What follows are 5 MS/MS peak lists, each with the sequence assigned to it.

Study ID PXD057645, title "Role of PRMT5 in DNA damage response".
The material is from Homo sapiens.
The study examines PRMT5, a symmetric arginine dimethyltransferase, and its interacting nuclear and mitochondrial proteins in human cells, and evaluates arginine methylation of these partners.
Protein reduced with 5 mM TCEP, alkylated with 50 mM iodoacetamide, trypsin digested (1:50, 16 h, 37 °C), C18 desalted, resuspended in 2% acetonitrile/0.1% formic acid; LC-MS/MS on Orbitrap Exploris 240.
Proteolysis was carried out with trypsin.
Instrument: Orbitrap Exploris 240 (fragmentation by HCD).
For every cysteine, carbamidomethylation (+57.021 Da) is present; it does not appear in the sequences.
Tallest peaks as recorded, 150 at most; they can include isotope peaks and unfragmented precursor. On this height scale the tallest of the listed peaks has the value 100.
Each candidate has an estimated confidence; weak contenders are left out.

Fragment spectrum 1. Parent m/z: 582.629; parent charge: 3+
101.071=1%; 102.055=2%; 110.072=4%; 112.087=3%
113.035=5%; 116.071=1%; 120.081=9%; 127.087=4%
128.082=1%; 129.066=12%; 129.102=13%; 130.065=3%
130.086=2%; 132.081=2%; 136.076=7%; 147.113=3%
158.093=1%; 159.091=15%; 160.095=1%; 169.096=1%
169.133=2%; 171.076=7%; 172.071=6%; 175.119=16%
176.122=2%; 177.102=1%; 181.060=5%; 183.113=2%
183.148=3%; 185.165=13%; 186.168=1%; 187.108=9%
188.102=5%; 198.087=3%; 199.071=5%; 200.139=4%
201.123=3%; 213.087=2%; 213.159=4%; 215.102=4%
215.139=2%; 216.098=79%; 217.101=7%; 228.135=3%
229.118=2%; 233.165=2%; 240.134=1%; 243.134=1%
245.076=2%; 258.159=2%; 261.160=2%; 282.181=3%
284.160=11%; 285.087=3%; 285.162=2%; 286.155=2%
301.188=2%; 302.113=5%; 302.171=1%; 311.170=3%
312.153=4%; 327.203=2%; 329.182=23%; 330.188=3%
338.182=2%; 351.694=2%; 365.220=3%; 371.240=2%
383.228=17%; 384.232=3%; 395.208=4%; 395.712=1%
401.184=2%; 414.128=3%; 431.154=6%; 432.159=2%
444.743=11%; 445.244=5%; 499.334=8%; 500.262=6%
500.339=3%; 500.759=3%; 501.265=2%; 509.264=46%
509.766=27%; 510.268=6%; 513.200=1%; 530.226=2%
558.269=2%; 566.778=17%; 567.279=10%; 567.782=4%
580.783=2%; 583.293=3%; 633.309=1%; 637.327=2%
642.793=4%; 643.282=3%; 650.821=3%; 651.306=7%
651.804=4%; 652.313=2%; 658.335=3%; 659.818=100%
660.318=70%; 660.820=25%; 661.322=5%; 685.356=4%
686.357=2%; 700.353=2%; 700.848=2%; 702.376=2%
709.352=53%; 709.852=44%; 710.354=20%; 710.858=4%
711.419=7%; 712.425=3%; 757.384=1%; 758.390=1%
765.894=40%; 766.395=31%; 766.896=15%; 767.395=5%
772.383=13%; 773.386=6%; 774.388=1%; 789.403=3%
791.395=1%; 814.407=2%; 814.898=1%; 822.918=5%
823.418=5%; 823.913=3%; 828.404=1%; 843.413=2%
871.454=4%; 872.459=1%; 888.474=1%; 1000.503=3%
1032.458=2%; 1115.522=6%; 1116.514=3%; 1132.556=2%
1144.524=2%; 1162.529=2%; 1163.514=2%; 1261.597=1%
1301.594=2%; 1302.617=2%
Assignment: TNLVWDEVSGQWRR, 99%
Calculated mass: 1744.8645 Da
Bond coverage: 10 of 13
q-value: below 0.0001
Residues the ladder does not order: G10-R13
Peak identities: 659.82 (y10++), 216.10 (b2), 660.32 (y10++ iso1), 709.35 (y11++), 509.26 (y8++), 709.85 (y11++ iso1), 765.89 (y12++), 766.40 (y12++ iso1), 509.77 (y8++ iso1), 660.82 (y10++ iso2), 329.18 (b3), 710.35 (y11++ iso2), 566.78 (y9++), 175.12 (y1), 766.90 (y12++ iso2), 159.09 (W immonium), 185.17 (LV-CO internal), 772.38 (y6-NH3), 444.74 (y7++), 567.28 (y9++ iso1), 187.11 (VS internal), 651.31 (y10-NH3++), 217.10 (b2 iso1), 500.26 (y8-H2O++), 510.27 (y8++ iso2), 1115.52 (y9-NH3), 773.39 (y6-NH3 iso1), 431.15 (WDE internal), 823.42 (y13++ iso1), 445.24 (y7++ iso1), 199.07 (b2-NH3), 767.40 (y12++ iso3), 661.32 (y10++ iso3), 822.92 (y13++), 302.11 (WD internal), 188.10 (a2), 213.16 (LV internal), 685.36 (y5-NH3), 200.14 (NL-CO internal), 871.45 (y7-NH3), 710.86 (y11++ iso3), 651.80 (y10-NH3++ iso1), 312.15 (b3-NH3), 395.21 (y6++), 567.78 (y9++ iso2), 201.12 (EV-CO internal), 789.40 (y6), 311.17 (b3-H2O), 198.09 (b2-H2O), 1000.50 (y8-NH3), 112.09 (R-NH3 immonium), 228.14 (NL internal), 330.19 (b3 iso1), 823.91 (y13++ iso2), 700.85 (y11-H2O++ iso1), 286.16 (VW internal), 245.08 (DE internal), 301.19 (a3), 102.06 (E immonium), 814.41 (y13-NH3++), 258.16 (VW-CO internal), 327.20 (NLV internal), 1301.59 (y10-NH3), 229.12 (EV internal), 530.23 (VWDE internal), 401.18 (VWD internal), 558.27 (y9-NH3++), 432.16 (WDE internal iso1), 700.35 (y11-H2O++), 702.38 (y5), 176.12 (y1 iso1), 351.69 (y5++), 1132.56 (y9), 686.36 (y5-NH3 iso1), 186.17 (LV-CO internal iso1), 774.39 (y6-NH3 iso2), 395.71 (y6++ iso1), 888.47 (y7), 757.38 (y12-NH3++), 158.09 (y1-NH3), 169.10 (VS-H2O internal), 160.10 (W immonium iso1), 872.46 (y7-NH3 iso1), 101.07 (Q immonium)

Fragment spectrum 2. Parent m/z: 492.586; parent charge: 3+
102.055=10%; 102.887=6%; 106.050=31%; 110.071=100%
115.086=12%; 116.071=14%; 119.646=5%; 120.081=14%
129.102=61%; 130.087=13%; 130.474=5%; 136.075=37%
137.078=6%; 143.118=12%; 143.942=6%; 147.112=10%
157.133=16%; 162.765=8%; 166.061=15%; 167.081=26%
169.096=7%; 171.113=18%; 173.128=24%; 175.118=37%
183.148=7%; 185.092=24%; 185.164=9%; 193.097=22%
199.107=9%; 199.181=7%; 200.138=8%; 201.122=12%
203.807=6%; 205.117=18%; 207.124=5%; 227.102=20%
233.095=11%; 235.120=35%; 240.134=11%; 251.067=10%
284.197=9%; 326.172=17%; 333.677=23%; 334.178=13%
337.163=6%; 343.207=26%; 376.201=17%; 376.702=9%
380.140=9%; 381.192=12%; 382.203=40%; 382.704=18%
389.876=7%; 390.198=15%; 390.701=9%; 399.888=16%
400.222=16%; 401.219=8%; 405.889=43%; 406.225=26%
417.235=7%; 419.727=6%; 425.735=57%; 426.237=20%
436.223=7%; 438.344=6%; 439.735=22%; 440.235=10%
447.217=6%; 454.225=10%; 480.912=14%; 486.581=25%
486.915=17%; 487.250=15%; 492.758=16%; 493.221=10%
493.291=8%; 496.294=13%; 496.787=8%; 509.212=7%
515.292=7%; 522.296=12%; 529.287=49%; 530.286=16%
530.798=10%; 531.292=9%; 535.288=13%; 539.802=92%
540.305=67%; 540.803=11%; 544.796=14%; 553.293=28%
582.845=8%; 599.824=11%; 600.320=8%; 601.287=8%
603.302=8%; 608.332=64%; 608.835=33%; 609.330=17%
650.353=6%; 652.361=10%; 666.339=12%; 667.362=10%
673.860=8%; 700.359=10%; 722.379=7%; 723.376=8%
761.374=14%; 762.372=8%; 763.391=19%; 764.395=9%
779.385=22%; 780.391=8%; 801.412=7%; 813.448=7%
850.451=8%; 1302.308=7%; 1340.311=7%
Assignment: EMHSLRAEALYR, 99%
Calculated mass: 1474.7351 Da
Bond coverage: 8 of 11
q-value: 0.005
Residues the ladder does not order: L5-R6, A9-Y11
Peak identities: 110.07 (H immonium), 539.80 (y9++), 540.31 (y9++ iso1), 608.33 (y10++), 405.89 (y10+++), 175.12 (y1), 136.08 (Y immonium), 608.84 (y10++ iso1), 406.23 (y10+++ iso1), 486.58 (prec-H2O+++), 486.92 (prec-H2O+++ iso1), 326.17 (y5++), 487.25 (prec-H2O+++ iso2), 496.29 (y8++), 522.30 (y4), 233.10 (a2), 599.82 (y10-NH3++), 540.80 (y9++ iso2), 530.80 (y9-H2O++), 102.06 (a1), 380.14 (b3-H2O), 673.86 (y11++), 722.38 (y6), 137.08 (Y immonium iso1)

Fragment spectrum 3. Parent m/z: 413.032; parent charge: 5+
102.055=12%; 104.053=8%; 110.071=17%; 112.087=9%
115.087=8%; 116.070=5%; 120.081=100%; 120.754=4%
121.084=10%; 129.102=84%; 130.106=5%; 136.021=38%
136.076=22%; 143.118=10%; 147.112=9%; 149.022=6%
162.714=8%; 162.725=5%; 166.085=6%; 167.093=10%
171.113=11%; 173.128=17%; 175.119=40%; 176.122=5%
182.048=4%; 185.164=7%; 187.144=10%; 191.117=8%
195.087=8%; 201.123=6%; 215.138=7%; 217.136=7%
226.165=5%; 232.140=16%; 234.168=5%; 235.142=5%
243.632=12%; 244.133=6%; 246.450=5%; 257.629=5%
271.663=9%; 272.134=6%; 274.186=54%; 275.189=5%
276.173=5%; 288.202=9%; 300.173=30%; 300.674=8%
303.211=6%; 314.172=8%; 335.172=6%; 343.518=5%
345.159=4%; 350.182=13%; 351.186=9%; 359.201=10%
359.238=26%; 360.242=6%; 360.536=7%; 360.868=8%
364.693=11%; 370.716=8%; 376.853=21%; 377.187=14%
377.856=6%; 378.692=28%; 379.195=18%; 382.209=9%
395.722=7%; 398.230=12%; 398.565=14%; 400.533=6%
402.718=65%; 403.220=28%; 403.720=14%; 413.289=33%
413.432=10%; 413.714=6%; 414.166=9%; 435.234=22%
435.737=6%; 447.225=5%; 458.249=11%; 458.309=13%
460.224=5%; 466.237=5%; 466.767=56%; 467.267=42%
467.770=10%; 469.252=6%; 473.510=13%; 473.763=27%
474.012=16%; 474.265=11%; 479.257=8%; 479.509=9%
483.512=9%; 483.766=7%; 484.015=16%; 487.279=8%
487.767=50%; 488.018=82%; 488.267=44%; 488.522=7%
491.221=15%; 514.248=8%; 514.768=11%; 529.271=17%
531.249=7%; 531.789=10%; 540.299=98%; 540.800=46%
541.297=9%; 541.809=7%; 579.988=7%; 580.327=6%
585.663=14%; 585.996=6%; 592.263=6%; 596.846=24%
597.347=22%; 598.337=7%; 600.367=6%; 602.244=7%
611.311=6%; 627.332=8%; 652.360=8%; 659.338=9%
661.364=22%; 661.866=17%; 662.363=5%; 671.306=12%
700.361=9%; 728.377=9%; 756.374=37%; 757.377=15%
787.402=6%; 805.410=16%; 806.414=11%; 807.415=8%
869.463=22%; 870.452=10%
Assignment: IGHRYIEIFKSSRAEVR, 99%
Calculated mass: 2060.1279 Da
Bond coverage: 10 of 16
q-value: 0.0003
Residues the ladder does not order: I1-G2, H3-Y5, S12-E15
Peak identities: 120.08 (F immonium), 540.30 (y9++), 402.72 (y7++), 466.77 (y8++), 274.19 (y2), 540.80 (y9++ iso1), 467.27 (y8++ iso1), 175.12 (y1), 403.22 (y7++ iso1), 596.85 (y10++), 435.23 (b7++), 136.08 (Y immonium), 869.46 (b7), 661.36 (y11++), 597.35 (y10++ iso1), 110.07 (H immonium), 661.87 (y11++ iso1), 403.72 (y7++ iso2), 398.57 (y10+++ iso1), 102.06 (E immonium), 398.23 (y10+++), 458.25 (y8-NH3++), 171.11 (b2), 467.77 (y8++ iso2), 121.08 (F immonium iso1), 143.12 (a2), 531.79 (y9-NH3++), 359.20 (y6++), 112.09 (R-NH3 immonium), 541.30 (y9++ iso2), 351.19 (GHR internal), 652.36 (y11-H2O++), 514.25 (GHRY internal), 627.33 (b5), 314.17 (b5++), 370.72 (b6++), 360.87 (y9+++ iso1), 360.54 (y9+++), 787.40 (y7-NH3), 435.74 (b7++ iso1), 275.19 (y2 iso1), 662.36 (y11++ iso2), 176.12 (y1 iso1)

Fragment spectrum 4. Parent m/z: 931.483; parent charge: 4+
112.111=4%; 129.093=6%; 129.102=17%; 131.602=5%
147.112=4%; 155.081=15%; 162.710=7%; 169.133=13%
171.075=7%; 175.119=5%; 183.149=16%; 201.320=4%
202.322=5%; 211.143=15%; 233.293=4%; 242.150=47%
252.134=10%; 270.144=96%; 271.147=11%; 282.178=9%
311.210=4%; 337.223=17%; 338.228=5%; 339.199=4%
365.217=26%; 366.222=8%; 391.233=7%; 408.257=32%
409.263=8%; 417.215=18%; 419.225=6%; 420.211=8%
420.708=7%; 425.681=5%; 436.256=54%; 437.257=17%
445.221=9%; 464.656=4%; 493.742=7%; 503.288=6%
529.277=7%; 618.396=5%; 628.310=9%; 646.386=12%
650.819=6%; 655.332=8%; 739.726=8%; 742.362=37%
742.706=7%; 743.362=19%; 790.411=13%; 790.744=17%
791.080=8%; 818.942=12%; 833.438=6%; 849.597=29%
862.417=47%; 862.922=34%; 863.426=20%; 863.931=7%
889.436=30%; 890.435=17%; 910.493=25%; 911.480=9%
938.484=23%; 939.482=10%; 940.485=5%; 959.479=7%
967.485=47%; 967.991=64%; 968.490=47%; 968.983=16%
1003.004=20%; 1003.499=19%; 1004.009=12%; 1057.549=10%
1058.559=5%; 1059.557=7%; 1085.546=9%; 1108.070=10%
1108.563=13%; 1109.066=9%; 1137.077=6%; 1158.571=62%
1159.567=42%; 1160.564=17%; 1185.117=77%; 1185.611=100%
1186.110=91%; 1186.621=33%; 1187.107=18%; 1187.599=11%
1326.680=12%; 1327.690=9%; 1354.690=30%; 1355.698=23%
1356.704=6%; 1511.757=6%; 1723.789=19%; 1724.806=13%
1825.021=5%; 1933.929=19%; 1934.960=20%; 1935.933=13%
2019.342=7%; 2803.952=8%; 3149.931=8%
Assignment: [Acetyl]-AGVFPYRGPGNPVPGPLAPLPDYMSEEKLQEKAR, 90%
Calculated mass: 3721.8927 Da
Bond coverage: 15 of 33
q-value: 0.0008
Residues the ladder does not order: A1-G2, P5-R7, G8-N11, P14-G15, P19-L20, P21-D22, Y23-Q30, E31-A33
Peak identities: 1185.61 (y21++ iso1), 270.14 (b3), 1186.11 (y21++ iso2), 1185.12 (y21++), 967.99 (y16++ iso1), 1158.57 (b11), 436.26 (PGPLA internal), 242.15 (a3), 862.42 (y14++), 968.49 (y16++ iso2), 967.49 (y16++), 1159.57 (b11 iso1), 862.92 (y14++ iso1), 1186.62 (y21++ iso3), 1354.69 (b13), 365.22 (PGPL internal), 1355.70 (b13 iso1), 1003.00 (y17++), 863.43 (y14++ iso2), 1003.50 (y17++ iso1), 1933.93 (y16), 417.22 (b4), 1160.56 (b11 iso2), 790.74 (y21+++ iso1), 437.26 (PGPLA internal iso1), 183.15 (PL-CO internal), 155.08 (GP internal), 211.14 (PL internal), 1108.56 (y19++ iso1), 790.41 (y21+++), 1004.01 (y17++ iso2), 271.15 (b3 iso1), 252.13 (b3-H2O), 1108.07 (y19++), 1109.07 (y19++ iso2), 628.31 (b12++), 791.08 (y21+++ iso2), 366.22 (PGPL internal iso1), 1059.56 (y18++), 171.08 (b2), 863.93 (y14++ iso3), 1511.76 (y12), 833.44 (b7), 1356.70 (b13 iso2), 503.29 (y4), 175.12 (y1)

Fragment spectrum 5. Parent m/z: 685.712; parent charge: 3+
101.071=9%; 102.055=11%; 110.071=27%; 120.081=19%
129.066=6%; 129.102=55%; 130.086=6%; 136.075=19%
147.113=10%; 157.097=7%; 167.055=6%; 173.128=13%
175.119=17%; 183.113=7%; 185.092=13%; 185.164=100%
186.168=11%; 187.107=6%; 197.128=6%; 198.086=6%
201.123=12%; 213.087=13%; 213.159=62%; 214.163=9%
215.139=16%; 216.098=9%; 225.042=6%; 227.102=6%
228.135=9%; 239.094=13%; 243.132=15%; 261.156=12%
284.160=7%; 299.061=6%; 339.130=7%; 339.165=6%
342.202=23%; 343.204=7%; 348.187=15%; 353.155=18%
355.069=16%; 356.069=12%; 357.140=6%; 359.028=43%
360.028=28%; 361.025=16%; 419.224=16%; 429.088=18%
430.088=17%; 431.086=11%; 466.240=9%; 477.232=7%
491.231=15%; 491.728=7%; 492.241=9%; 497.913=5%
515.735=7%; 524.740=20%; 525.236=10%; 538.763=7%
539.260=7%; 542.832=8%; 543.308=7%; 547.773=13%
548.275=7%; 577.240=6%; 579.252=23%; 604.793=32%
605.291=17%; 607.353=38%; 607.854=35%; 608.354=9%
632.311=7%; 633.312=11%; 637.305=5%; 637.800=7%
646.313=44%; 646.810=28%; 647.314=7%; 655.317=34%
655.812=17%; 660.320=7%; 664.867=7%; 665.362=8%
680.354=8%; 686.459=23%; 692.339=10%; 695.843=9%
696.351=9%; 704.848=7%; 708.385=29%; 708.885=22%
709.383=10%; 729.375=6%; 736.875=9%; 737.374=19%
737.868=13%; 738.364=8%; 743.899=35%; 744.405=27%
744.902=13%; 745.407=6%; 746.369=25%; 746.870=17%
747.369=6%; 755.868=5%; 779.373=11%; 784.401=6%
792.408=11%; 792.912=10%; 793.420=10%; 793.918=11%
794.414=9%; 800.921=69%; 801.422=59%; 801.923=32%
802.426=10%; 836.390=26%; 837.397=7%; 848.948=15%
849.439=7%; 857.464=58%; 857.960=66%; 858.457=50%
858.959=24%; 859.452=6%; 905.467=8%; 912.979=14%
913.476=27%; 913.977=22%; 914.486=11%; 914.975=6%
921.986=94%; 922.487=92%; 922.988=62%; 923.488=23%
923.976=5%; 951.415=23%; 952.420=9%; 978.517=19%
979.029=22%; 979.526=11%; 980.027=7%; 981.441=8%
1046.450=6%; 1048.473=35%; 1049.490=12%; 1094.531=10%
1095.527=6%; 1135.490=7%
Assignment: VLELNASDERGIQVVREK, 99%
Calculated mass: 2054.1120 Da
Bond coverage: 9 of 17
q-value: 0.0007
Residues the ladder does not order: V1-L2, R10-E17
Peak identities: 185.16 (a2), 921.99 (y16++), 922.49 (y16++ iso1), 800.92 (y14++), 857.96 (y15++ iso1), 213.16 (b2), 922.99 (y16++ iso2), 801.42 (y14++ iso1), 857.46 (y15++), 129.10 (y1-H2O), 858.46 (y15++ iso2), 607.35 (y10++), 607.85 (y10++ iso1), 743.90 (y13++), 801.92 (y14++ iso2), 708.39 (y12++), 744.41 (y13++ iso1), 913.48 (y16-NH3++), 858.96 (y15++ iso3), 923.49 (y16++ iso3), 342.20 (b3), 708.89 (y12++ iso1), 913.98 (y16-NH3++ iso1), 848.95 (y15-NH3++), 912.98 (y16-H2O++), 744.90 (y13++ iso2), 792.41 (y14-NH3++), 793.92 (y14-NH3++ iso3), 186.17 (a2 iso1), 914.49 (y16-NH3++ iso2), 102.06 (E immonium), 802.43 (y14++ iso3), 147.11 (y1), 709.38 (y12++ iso2), 792.91 (y14-NH3++ iso1), 793.42 (y14-NH3++ iso2), 214.16 (b2 iso1), 608.35 (y10++ iso2), 101.07 (Q immonium), 542.83 (y9++), 664.87 (y11++), 343.20 (b3 iso1), 130.09 (y1-NH3), 745.41 (y13++ iso3)